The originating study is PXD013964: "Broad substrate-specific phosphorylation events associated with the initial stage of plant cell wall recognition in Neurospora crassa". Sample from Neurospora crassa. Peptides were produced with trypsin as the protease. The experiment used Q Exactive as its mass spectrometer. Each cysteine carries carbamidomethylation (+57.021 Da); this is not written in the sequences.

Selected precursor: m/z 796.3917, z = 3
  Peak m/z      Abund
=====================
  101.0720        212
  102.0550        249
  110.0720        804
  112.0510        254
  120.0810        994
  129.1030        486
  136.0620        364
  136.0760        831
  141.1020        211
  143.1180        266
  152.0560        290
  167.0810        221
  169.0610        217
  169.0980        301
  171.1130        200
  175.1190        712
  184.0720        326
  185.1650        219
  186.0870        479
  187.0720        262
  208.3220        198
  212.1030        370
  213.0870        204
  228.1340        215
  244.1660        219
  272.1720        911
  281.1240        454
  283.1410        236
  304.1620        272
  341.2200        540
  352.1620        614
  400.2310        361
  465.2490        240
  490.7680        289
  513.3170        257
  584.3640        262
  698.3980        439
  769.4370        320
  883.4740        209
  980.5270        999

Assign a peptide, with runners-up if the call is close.
S[Phospho]NPALGQGLGIGFDPNANAIQPR (confidence 0.99)

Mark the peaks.
101.0720 imm Q | 120.0810 imm F | 141.1020 int. PA-CO | 143.1180 int. LG-CO | 169.0980 int. PA | 171.1130 int. LG | 175.1190 y1 | 184.0720 b2-H3PO4 | 186.0870 int. GQ | 212.1030 int. NP | 213.0870 int. DP | 228.1340 int. GLG | 272.1720 y2 | 281.1240 b3-H3PO4 | 283.1410 int. NPA | 341.2200 int. GLGI | 352.1620 b4-H3PO4 | 400.2310 y3 | 465.2490 b5-H3PO4 | 490.7680 y9 2+ | 513.3170 y4 | 698.3980 y6 | 769.4370 y7 | 883.4740 y8 | 980.5270 y9

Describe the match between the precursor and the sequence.
The error is +4.3 ppm relative to the theoretical m/z of 796.3883.

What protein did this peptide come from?
Uncharacterized protein (NCU08420, Q7SBY8), residues 1440 to 1462.

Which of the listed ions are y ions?
y1, y2, y3, y4, y6, y7, y8 and y9.